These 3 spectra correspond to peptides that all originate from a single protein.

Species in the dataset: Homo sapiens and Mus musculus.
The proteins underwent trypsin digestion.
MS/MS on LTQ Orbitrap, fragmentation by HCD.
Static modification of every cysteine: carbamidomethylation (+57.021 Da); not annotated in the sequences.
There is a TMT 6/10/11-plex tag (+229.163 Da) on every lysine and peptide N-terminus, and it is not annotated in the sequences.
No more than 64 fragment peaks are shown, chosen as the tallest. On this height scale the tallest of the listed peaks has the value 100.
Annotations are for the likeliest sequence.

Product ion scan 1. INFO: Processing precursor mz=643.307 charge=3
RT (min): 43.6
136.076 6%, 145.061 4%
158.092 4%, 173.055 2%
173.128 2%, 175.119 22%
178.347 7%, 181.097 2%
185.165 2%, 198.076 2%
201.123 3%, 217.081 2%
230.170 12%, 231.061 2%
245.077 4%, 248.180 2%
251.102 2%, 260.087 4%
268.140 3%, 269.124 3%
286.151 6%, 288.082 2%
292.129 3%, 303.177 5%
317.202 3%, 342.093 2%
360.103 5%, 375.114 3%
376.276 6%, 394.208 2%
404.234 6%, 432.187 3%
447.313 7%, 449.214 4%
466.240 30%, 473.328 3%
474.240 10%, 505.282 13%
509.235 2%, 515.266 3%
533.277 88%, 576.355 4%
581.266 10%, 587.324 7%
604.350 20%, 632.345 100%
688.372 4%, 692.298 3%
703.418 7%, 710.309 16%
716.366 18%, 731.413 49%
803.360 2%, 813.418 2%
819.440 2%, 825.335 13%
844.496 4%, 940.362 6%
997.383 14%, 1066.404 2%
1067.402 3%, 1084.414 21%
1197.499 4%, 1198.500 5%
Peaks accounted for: 175.119 is y(1) | 303.177 is y(2) | 466.240 is y(3) | 581.266 is y(4) | 710.309 is y(5) | 825.335 is y(6) | 940.362 is y(7) | 997.383 is y(8) | 1084.414 is y(9) | 1197.499 is y(10) | 317.202 is b(1) | 404.234 is b(2) | 533.277 is b(3) | 632.345 is b(4) | 731.413 is b(5) | 844.496 is b(6) | 158.092 is y(1)-NH3 | 286.151 is y(2)-NH3 | 449.214 is y(3)-NH3 | 692.298 is y(5)-H2O | 1066.404 is y(9)-H2O | 515.266 is b(3)-H2O | 505.282 is a(3) | 604.350 is a(4) | 703.418 is a(5) | 145.061 is internal-SG | 173.055 is internal-GD | 173.128 is internal-LS-CO | 201.123 is internal-LS | 217.081 is internal-SE | 231.061 is internal-DD | 245.077 is internal-DE | 260.087 is internal-SGD | 288.082 is internal-GDD | 292.129 is internal-YQ | 342.093 is internal-DDE-H2O | 360.103 is internal-DDE | 375.114 is internal-SGDD | 136.076 is imm(Y) | 230.170 is cleaved tag | 1067.402 is y(9)-H2O 13C | 1198.500 is y(10) 13C
Shortlist:
* SSEVVLSGDDEDYQR (99%)

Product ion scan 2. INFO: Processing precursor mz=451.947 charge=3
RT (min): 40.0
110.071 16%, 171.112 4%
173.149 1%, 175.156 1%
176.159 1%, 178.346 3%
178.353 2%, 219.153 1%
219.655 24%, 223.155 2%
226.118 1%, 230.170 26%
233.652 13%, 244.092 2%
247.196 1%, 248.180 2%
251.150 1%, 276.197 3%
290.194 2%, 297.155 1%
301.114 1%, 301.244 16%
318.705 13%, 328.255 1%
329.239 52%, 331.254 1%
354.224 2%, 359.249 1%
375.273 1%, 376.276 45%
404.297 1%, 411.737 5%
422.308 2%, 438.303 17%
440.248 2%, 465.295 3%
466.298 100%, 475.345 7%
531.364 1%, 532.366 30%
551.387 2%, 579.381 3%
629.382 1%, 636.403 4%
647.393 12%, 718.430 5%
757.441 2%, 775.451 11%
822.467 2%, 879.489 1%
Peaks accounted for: 376.276 is y(1) | 475.345 is y(2) | 532.366 is y(3) | 647.393 is y(4) | 718.430 is y(5) | 775.451 is y(6) | 329.239 is b(1) | 466.298 is b(2) | 233.652 is b(2)++ | 579.381 is b(3) | 290.194 is b(3)++ | 636.403 is b(4) | 318.705 is b(4)++ | 354.224 is b(5)++ | 822.467 is b(6) | 411.737 is b(6)++ | 879.489 is b(7) | 440.248 is b(7)++ | 359.249 is y(1)-NH3 | 629.382 is y(4)-H2O | 757.441 is y(6)-H2O | 301.244 is a(1) | 438.303 is a(2) | 551.387 is a(3) | 171.112 is internal-IG | 223.155 is internal-HI-CO | 244.092 is internal-GAD | 251.150 is internal-HI | 301.114 is internal-GADG | 110.071 is imm(H) | 230.170 is cleaved tag
Shortlist:
* VHIGADGVK (99%)

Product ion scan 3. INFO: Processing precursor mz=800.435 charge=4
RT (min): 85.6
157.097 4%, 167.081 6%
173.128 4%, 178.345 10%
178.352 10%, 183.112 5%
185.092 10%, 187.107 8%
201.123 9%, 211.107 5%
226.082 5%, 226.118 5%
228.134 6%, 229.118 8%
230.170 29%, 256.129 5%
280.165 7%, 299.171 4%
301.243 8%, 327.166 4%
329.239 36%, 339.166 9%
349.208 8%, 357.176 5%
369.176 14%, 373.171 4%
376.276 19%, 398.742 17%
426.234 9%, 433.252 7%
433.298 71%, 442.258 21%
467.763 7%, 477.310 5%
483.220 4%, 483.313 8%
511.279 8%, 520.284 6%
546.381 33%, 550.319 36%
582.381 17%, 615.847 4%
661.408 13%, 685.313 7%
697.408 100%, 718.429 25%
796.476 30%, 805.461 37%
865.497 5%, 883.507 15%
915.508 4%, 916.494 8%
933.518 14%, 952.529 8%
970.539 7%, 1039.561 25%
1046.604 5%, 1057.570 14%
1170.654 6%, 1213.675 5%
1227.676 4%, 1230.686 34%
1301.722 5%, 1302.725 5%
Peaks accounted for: 376.276 is y(1) | 433.298 is y(2) | 546.381 is y(3) | 661.408 is y(4) | 718.429 is y(5) | 805.461 is y(6) | 933.518 is y(7) | 1046.604 is y(8) | 1230.686 is y(10) | 615.847 is y(10)++ | 1301.722 is y(11) | 329.239 is b(1) | 483.313 is b(3) | 582.381 is b(4) | 697.408 is b(5) | 796.476 is b(6) | 883.507 is b(7) | 970.539 is b(8) | 1057.570 is b(9) | 1170.654 is b(10) | 1227.676 is b(11) | 915.508 is y(7)-H2O | 916.494 is y(7)-NH3 | 865.497 is b(7)-H2O | 952.529 is b(8)-H2O | 1039.561 is b(9)-H2O | 301.243 is a(1) | 157.097 is internal-GV | 167.081 is internal-PS-H2O | 173.128 is internal-SL-CO | 183.112 is internal-SL-H2O | 185.092 is internal-PS | 187.107 is internal-VS | 201.123 is internal-SL | 211.107 is internal-VE-H2O | 228.134 is internal-VQ | 229.118 is internal-VE | 256.129 is internal-APS | 299.171 is internal-VQA | 339.166 is internal-EVQ-H2O | 357.176 is internal-EVQ | 369.176 is internal-PGVD | 373.171 is internal-GSVE | 426.234 is internal-PSLQ | 230.170 is cleaved tag | 1302.725 is y(11) 13C
Shortlist:
* VPGVDVSSSLGAGSVEVQAPSLQSGDIGK (99%)

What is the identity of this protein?
AHNAK nucleoprotein (Ahnak, E9Q616, Mus musculus).